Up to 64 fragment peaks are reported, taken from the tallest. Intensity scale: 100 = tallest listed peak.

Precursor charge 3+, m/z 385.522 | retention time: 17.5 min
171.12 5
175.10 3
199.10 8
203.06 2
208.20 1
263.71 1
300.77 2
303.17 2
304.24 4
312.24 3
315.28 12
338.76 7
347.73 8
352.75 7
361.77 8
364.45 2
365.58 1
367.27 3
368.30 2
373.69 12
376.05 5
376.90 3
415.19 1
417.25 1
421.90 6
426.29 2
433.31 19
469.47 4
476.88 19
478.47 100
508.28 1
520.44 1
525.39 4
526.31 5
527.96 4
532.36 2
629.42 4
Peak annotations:
304.24 y2+ +ER
433.31 y3+ +E
532.36 y4+ +V
629.42 y5+ +P
315.28 y5++
476.88 y8++ +SHV
203.06 b2+ +DS
526.31 b5+ +SHV
361.77 b7++ +PV
426.29 b8++ +E
352.75 b7-H2O++
Proposed peptide: DSSHVPVEER (confidence 90%)
PTMs: none
Formula: C47H75N15O19
Theoretical neutral mass: 1153.5364 Da
Intensity explained: 30%
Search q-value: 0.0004
Organism: Bacteroides thetaiotaomicron
Measured neutral mass: 1153.544 Da

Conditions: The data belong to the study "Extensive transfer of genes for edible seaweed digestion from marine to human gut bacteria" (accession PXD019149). Biological source: Bacteroides thetaiotaomicron. Sample details: strain: 3731. Digestion: trypsin. Spectra were recorded on LTQ Orbitrap Classic using CID fragmentation. Low-resolution MS/MS; allow 0.5 m/z on fragment masses.